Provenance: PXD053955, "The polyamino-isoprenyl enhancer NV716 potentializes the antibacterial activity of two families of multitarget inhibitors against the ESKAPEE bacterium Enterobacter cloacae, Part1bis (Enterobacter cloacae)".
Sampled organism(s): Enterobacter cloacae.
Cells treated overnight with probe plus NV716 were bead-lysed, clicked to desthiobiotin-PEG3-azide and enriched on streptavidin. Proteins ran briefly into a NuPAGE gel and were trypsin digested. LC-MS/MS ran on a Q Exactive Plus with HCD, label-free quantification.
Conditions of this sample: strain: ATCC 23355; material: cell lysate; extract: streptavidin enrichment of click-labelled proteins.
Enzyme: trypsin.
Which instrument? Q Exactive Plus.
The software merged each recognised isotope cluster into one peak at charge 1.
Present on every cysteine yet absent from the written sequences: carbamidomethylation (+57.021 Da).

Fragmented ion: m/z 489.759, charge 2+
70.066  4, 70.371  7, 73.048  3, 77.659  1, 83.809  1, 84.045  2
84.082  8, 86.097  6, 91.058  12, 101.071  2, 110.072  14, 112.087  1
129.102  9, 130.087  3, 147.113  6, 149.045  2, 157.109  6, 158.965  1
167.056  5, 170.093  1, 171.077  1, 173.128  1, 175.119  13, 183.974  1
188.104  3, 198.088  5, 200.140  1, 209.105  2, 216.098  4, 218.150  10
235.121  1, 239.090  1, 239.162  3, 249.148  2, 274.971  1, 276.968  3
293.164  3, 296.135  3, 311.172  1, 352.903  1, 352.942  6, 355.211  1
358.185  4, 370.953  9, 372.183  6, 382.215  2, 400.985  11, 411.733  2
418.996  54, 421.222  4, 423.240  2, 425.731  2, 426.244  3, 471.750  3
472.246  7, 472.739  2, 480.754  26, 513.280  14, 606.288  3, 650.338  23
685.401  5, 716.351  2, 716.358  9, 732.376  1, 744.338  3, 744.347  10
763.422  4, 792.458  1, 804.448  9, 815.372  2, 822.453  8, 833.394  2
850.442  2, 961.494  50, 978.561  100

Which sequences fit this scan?
QSIHSAHAK
Confidence: very high

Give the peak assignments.
imm Q-NH3 at 84.05 | imm K-NH3 at 84.08 | imm L/I at 86.10 | a1 at 101.07 | imm H at 110.07 | y1-H2O at 129.10 | y1-NH3 at 130.09 | y1 at 147.11 | a2 at 188.10 | b2-H2O at 198.09 | y2-H2O at 200.14 | b2 at 216.10 | y2 at 218.15 | int. HSA at 296.14 | b3-H2O at 311.17 | y3 at 355.21 | b7-H2O²⁺ at 372.18 | y7²⁺ at 382.22 | y8²⁺ at 425.73 | y4 at 426.24 | parent-H2O²⁺ at 480.75 | y5 at 513.28 | y6 at 650.34 | b7-NH3 at 744.34 | y7 at 763.42